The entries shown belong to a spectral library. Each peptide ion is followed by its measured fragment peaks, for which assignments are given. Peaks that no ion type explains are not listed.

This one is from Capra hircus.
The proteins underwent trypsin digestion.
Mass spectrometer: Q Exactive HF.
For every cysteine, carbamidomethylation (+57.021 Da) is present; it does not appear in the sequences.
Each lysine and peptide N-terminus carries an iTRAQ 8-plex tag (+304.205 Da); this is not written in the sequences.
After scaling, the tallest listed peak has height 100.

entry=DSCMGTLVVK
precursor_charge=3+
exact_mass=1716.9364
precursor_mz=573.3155
104.05 60 = imm(M)
133.04 13 = imm(C(cam))
420.24 49 = b1
451.31 100 = y1
489.26 10 = b2-H2O
507.27 22 = b2
550.38 79 = y2
639.30 18 = a3
649.29 11 = b3-H2O
649.45 30 = y3
667.30 79 = b3
770.34 11 = a4
798.34 24 = b4
855.36 43 = b5
928.41 17 = a6
938.40 68 = b6-H2O
956.41 37 = b6
1069.50 10 = b7
$$$$
Reliability: 0.99

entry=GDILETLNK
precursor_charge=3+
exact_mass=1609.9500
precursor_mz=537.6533
102.06 21 = imm(E)
243.13 4 = int. LE
305.21 15 = cleaved tag
362.23 7 = b1
451.31 27 = y1
477.26 100 = b2
548.33 7 = y2-NH3
562.35 8 = a3
565.36 28 = y2
590.34 67 = b3
678.44 5 = y3
703.43 25 = b4
832.47 14 = b5
915.50 9 = b6-H2O
$$$$
Reliability: 0.99

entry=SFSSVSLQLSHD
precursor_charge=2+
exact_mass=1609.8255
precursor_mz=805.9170
101.07 15 = imm(Q)
110.07 100 = imm(H)
225.10 27 = int. SH
253.09 9 = y2-H2O
271.10 46 = y2
358.13 19 = y3
392.24 16 = b1
626.34 12 = b3
695.36 13 = b4-H2O
713.37 18 = b4
794.42 8 = b5-H2O
812.44 13 = b5
881.46 25 = b6-H2O
899.48 22 = b6
994.54 9 = b7-H2O
1012.56 9 = b7
1140.61 14 = b8
$$$$
Reliability: 0.99

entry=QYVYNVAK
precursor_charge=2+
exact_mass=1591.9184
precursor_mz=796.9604
136.08 17 = imm(Y)
305.21 60 = cleaved tag
433.27 100 = b1
451.32 66 = y1
522.35 65 = y2
568.34 33 = a2
596.33 78 = b2
667.41 16 = a3
695.40 47 = b3
858.47 20 = b4
972.50 32 = b5
$$$$
Reliability: 0.99